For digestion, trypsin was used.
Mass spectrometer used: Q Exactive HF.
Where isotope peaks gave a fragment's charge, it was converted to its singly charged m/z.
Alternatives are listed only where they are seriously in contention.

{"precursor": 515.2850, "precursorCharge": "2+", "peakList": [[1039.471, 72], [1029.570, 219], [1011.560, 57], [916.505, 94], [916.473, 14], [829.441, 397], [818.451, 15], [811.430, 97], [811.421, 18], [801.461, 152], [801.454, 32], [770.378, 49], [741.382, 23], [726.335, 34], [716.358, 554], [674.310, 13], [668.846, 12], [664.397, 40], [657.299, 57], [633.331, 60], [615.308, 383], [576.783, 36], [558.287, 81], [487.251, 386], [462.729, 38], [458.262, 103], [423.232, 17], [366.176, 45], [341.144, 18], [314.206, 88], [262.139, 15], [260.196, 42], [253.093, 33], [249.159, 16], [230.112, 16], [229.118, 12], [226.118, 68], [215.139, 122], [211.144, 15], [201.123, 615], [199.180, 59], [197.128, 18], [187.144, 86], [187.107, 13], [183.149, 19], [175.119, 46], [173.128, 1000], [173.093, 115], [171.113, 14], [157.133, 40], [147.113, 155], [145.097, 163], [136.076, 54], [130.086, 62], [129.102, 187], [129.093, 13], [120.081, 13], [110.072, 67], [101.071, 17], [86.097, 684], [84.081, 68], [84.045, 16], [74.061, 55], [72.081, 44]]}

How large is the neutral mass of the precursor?
1028.555 Da; that is (m/z − 1.00728) times 2.

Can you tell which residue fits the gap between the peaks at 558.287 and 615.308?
The gap is 57.021, which matches glycine (G), residue mass 57.021.

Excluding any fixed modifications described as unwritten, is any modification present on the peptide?
Yes, the peptide has formylation on S9.

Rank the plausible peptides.
SILTGAPQS(+27.99)K (90%)

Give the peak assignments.
173.13 = a(2), 86.10 = immonium L/I, 201.12 = b(2), 716.36 = y(7), 829.44 = y(8), 487.25 = y(4), 615.31 = y(6), 129.10 = y(1)-H2O, 147.11 = y(1), 215.14 = LT internal, 811.43 = y(8)-H2O, 314.21 = b(3), 187.14 = LT-CO internal, 558.29 = y(5), 226.12 = PQ internal, 84.08 = immonium K-NH3, 130.09 = y(1)-NH3, 74.06 = immonium T, 197.13 = LT-H2O internal, 341.14 = PQS(+27.99) internal, 101.07 = immonium Q, 230.11 = TGA internal, 84.05 = immonium Q-NH3, 262.14 = y(2)

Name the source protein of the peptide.
Dynamin-2A (DRP2A, Q9SE83), residues 271 to 280 (shared; other genes: 7).

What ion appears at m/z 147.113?
m/z: 147.113 | Ion: y(1) | Description: the last residue (K), charge 1+

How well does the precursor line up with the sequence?
Since the calculated m/z is 515.2824, the error works out to +5.1 ppm.